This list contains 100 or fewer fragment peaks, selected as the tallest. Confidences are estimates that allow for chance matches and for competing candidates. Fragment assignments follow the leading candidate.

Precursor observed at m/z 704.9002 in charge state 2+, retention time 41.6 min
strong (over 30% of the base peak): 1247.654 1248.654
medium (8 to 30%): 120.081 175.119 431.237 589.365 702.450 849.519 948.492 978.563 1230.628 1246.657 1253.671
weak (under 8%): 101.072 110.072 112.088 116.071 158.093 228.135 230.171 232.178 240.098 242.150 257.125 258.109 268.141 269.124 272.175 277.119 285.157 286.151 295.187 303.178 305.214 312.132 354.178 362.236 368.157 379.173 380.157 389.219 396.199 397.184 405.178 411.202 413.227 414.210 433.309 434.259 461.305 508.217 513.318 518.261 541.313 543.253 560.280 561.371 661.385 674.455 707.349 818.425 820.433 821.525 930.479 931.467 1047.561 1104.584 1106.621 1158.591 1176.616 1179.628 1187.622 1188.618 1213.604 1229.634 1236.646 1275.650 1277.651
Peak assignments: 101.072 is imm. Q, 112.088 is imm. R-NH3, 120.081 is imm. F, 158.093 is y1-NH3, 175.119 is y1, 286.151 is y2-NH3, 303.178 is y2, 305.214 is whole tag, 354.178 is y5++, 362.236 is b1, 389.219 is int(QLF), 405.178 is int(FEQ), 413.227 is y3-H2O, 414.210 is y3-NH3, 431.237 is y3, 433.309 is a2, 461.305 is b2, 518.261 is int(QLFE), 543.253 is y4-NH3, 560.280 is y4, 561.371 is a3, 589.365 is b3, 674.455 is a4, 702.450 is b4, 707.349 is y5, 820.433 is y6, 821.525 is a5, 849.519 is b5, 930.479 is y7-H2O, 931.467 is y7-NH3, 948.492 is y7, 978.563 is b6, 1047.561 is y8, 1106.621 is b7
Top hit: (tmtpro)-GVQLFEQQR
Probability: 99%
Modifications: a TMTpro tag on the N-terminus; Molecular formula: C56[13C]7H102N16[15N]2O18; Mass error: +4.5 ppm; Share of listed intensity explained: 38%; Bond coverage: 8 of 8; Organism: Mus musculus; Neutral mass: 1407.786 Da; Residues whose order the peaks leave open: none

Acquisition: Sample source (organism): Mus musculus. Sample conditions: material: heart tissue; fraction: 40. The proteins were cleaved with trypsin. Acquired on Q Exactive HF with HCD.